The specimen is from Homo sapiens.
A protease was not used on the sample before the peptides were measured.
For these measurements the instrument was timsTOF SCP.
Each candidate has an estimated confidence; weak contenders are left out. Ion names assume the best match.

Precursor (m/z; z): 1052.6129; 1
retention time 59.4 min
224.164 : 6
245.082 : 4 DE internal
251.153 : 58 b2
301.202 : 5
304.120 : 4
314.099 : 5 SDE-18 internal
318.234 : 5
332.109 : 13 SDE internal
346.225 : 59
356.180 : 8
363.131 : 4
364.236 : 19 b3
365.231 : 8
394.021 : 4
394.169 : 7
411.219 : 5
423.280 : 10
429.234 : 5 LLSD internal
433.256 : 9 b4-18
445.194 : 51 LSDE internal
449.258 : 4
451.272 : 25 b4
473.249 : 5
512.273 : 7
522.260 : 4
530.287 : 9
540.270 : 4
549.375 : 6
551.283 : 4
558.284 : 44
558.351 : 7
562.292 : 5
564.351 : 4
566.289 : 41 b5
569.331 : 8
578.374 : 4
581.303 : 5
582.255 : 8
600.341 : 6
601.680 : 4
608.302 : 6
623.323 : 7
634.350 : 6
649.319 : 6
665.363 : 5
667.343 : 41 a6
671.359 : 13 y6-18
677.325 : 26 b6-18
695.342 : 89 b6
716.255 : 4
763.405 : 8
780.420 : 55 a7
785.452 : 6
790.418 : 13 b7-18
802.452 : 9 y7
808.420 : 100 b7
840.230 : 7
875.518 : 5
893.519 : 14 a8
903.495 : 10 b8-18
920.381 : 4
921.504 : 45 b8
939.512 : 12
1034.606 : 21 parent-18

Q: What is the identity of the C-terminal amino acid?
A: L/I, that is, leucine or isoleucine.

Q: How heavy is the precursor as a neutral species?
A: Using (m/z − 1.00728) × 1, the mass is 1051.606 Da.

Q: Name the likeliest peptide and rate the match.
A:
- HLLSDELLL (99%)

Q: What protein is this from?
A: F-box/LRR-repeat protein 3 (FBXL3, Q9UKT7), residues 234 to 242.

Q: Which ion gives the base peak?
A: The ion b7 accounts for m/z 808.420: the first 7 residues (HLLSDEL), charge 1+.